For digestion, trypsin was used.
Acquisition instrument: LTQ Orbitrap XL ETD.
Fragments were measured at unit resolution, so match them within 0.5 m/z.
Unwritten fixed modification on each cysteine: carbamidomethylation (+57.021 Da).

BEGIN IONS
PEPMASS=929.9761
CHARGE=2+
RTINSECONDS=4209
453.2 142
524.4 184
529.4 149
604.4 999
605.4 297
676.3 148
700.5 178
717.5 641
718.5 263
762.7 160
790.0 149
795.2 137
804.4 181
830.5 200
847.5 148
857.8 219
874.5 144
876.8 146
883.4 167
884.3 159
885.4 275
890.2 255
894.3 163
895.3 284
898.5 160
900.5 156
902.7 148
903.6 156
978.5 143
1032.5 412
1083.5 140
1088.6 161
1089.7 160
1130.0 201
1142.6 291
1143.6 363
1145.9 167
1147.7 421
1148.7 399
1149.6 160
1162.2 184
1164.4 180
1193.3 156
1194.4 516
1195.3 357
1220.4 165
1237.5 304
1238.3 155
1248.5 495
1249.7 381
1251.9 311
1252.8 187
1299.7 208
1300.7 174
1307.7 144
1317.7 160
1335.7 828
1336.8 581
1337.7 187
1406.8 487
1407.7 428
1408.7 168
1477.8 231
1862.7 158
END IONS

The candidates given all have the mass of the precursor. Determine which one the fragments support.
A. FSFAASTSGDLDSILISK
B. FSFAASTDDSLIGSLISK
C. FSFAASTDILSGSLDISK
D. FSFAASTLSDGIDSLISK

The peptide is FSFAASTDDSLIGSLISK (B). b and y ions matched to peaks: 7 for A, 12 for B, 8 for C and 7 for D.

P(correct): 99%
Annotation:
453.2 b4
529.4 y5-H2O
604.4 y6
605.4 y6 iso1
700.5 y7-NH3
717.5 y7
718.5 y7 iso1
830.5 y8
900.5 y9-NH3
1032.5 y10
1142.6 b11
1147.7 y11
1237.5 b12-H2O
1238.3 b12-H2O iso1
1248.5 y12
1249.7 y12 iso1
1317.7 y13-H2O
1335.7 y13
1336.8 y13 iso1
1406.8 y14
1407.7 y14 iso1
1477.8 y15